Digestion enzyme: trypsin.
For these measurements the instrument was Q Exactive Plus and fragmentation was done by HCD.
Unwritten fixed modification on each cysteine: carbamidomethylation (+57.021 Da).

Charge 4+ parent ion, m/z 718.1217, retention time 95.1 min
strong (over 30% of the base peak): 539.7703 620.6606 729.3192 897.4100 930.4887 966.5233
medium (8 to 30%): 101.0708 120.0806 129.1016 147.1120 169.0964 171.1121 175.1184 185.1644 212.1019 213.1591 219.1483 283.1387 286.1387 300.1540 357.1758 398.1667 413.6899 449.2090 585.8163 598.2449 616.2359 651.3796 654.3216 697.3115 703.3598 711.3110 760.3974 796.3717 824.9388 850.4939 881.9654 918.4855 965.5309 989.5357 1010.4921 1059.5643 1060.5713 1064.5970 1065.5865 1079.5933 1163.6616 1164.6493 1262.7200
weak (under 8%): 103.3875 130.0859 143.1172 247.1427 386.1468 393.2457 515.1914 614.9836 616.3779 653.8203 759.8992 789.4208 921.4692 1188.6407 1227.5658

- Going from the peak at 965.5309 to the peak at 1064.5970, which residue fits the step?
  Gap 99.0661: valine (V), residue mass 99.0684.

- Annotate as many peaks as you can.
  147.1120 y1 +K
393.2457 y3 +FV
850.4939 y7
965.5309 y8 +D
1064.5970 y9 +V
1163.6616 y10 +V
1262.7200 y11 +V
789.4208 y14²⁺ +DAE
824.9388 y15²⁺ +A
881.9654 y16²⁺ +N
930.4887 y17²⁺ +P
620.6606 y17³⁺
386.1468 b3 +M(+15.99)TH
515.1914 b4 +E
616.2359 b5 +T
729.3192 b6 +L
413.6899 b7²⁺ +P
897.4100 b8 +A
449.2090 b8²⁺
1010.4921 b9 +L
129.1016 y1-H2O
130.0859 y1-NH3
711.3110 b6-H2O
169.0964 internal PA
212.1019 internal PN
219.1483 internal FV-CO
247.1427 internal FV
283.1387 internal PNA
300.1540 internal AEV
398.1667 internal PNAD
598.2449 internal PNADAE
120.0806 immonium F

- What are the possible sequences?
    M(+15.99)THETLPALPNADAEVVVDSLKEFVK 0.99

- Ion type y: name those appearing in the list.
  y1, y3, y7, y8, y9, y10, y11, y14, y15, y16 and y17.